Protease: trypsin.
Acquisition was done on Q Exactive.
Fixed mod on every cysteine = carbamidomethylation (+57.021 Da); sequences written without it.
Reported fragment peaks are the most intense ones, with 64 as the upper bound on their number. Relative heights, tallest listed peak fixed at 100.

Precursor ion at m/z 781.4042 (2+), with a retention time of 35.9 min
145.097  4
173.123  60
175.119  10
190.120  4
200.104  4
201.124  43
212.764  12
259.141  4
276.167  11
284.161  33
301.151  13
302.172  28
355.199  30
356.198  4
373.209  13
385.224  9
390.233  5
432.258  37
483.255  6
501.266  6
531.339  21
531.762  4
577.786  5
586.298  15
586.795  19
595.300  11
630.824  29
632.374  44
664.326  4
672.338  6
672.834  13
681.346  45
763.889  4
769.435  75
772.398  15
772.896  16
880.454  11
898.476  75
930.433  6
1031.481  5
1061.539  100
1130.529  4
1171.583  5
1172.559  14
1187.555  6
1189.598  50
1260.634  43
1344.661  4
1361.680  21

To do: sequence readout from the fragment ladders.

The precursor m/z of 781.4042 at charge 2+ translates to a neutral mass of 1560.794 Da.

y series read C-terminus first; origin at water plus a proton (19.018):
y1 175.119: +156.101 = R
y2 276.167: +101.048 = T
y? 432.258: +156.091 = possibly R, or G + V (order not shown)
y? 632.374: +200.116 = possibly L/I + S, or T + V (order not shown)
y? 769.435: +137.061 = H
y? 898.476: +129.041 = E
y? 1061.539: +163.063 = Y
y? 1189.598: +128.059 = Q
y? 1260.634: +71.036 = A
y? 1361.680: +101.046 = T
Gap from the last y ion to MH+: 200.12 = possibly L/I + S, or T + V (order not shown)

Beginning at a proton (1.007), read the b ions from the N-terminus:
b2 201.124: +200.117 = possibly L/I + S, or T + V (order not shown)
b3 302.172: +101.048 = T
b4 373.209: +71.037 = A
b5 501.266: +128.057 = Q
b6 664.326: +163.060 = Y
b8 930.433: +266.107 = possibly E + H (order not shown)
b9 1031.481: +101.048 = T

Across the two ladders, b 1031.481 to the complement of y 432.258: 99.07 = V

Partial sequence: [200.117]TAQYEHTV[156.091]TR.

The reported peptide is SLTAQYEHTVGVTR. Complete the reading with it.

SL accounts for the 200.117 gap (calc. 200.116).
GV accounts for the 156.091 gap (calc. 156.090).
The peptide's calculated mass is 1560.790 Da.

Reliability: 0.99
Fragment ions: y1 +R = 175.119, y2 +T = 276.167, y4 +GV = 432.258, y6 +TV = 632.374, y7 +H = 769.435, y7++ = 385.224, y8 +E = 898.476, y9 +Y = 1061.539, y10 +Q = 1189.598, y10++ = 595.300, y11 +A = 1260.634, y11++ = 630.824, y12 +T = 1361.680, y12++ = 681.346, b2 +SL = 201.124, b3 +T = 302.172, b4 +A = 373.209, b5 +Q = 501.266, b6 +Y = 664.326, b8 +EH = 930.433, b9 +T = 1031.481, y2-NH3 = 259.141, y10-H2O = 1171.583, y10-NH3 = 1172.559, y10-H2O++ = 586.298, y10-NH3++ = 586.795, y12-NH3 = 1344.661, y12-H2O++ = 672.338, y12-NH3++ = 672.834, b3-H2O = 284.161, b4-H2O = 355.199, b5-H2O = 483.255, parent-H2O++ = 772.398, parent-NH3++ = 772.896, AQ internal = 200.104, TAQ internal = 301.151